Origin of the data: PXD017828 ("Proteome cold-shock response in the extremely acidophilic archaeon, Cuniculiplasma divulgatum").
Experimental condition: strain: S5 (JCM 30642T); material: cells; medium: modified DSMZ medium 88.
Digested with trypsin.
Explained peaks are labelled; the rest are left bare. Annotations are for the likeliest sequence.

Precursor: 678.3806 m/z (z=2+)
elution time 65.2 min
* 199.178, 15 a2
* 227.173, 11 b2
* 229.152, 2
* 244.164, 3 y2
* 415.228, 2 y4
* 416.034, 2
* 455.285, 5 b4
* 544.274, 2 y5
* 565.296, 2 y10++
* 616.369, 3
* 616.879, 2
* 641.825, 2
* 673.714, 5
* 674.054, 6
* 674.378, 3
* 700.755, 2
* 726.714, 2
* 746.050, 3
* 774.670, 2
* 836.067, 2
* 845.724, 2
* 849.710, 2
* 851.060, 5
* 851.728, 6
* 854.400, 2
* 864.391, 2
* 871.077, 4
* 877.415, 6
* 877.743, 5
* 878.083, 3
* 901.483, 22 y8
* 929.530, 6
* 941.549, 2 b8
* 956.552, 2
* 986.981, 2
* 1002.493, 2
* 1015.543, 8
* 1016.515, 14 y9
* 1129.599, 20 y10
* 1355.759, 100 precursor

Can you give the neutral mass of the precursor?
(m/z − 1.00728) × 2 = 1354.747 Da.

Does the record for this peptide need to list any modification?
No modifications to list.

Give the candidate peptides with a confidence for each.
IIIDPFLEGNPK (99%)

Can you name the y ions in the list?
y2, y4, y5, y8, y9 and y10.

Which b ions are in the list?
b2, b4 and b8.